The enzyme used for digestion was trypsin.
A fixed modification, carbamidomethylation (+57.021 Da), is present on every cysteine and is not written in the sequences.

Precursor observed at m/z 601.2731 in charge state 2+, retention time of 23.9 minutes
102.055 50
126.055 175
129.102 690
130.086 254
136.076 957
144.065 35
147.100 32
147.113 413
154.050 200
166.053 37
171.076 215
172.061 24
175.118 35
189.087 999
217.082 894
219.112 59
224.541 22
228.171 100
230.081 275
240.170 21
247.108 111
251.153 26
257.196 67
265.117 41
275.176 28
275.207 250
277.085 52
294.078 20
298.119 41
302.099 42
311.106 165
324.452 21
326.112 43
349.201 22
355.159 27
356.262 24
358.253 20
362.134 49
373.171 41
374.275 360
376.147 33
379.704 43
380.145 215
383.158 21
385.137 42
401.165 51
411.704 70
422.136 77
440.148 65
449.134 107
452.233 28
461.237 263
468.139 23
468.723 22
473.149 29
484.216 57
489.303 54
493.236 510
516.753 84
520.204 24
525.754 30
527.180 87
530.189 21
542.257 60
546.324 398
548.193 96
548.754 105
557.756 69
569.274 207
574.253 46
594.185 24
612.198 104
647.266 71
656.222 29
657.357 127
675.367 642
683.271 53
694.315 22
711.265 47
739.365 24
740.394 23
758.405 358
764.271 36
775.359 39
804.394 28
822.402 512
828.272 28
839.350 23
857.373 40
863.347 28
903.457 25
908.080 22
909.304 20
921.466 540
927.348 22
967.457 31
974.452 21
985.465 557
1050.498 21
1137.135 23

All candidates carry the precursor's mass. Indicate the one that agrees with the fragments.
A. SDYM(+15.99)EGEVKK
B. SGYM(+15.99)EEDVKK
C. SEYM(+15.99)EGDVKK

C
b and y ions with a match: 6 for A, 7 for B and 17 for C.

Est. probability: 99%
Matched peaks: y(1) = 147.11 | y(2) = 275.21 | y(3) = 374.28 | y(4) = 489.30 | y(5) = 546.32 | y(6) = 675.37 | y(7) = 822.40 | y(7)^2+ = 411.70 | y(8) = 985.47 | y(8)^2+ = 493.24 | y(9)^2+ = 557.76 | b(2) = 217.08 | b(3) = 380.15 | b(4) = 527.18 | b(5) = 656.22 | b(7) = 828.27 | b(8) = 927.35 | y(1)-H2O = 129.10 | y(1)-NH3 = 130.09 | y(2)-H2O = 257.20 | y(6)-H2O = 657.36 | y(7)-CH4SO = 758.41 | y(7)-H2O = 804.39 | y(7)-CH4SO^2+ = 379.70 | y(8)-CH4SO = 921.47 | y(8)-H2O = 967.46 | y(8)-CH4SO^2+ = 461.24 | y(9)-H2O^2+ = 548.75 | b(3)-H2O = 362.13 | b(7)-CH4SO = 764.27 | a(2) = 189.09 | precursor-CH4SO^2+ = 569.27 | internal-VK = 228.17 | internal-M(+15.99)E = 277.09 | internal-EGD = 302.10 | internal-YM(+15.99) = 311.11 | internal-EGDV = 401.17 | internal-EYM(+15.99)-H2O = 422.14 | internal-EYM(+15.99) = 440.15 | internal-M(+15.99)EGD = 449.13 | Imm-E = 102.06 | Imm-Y = 136.08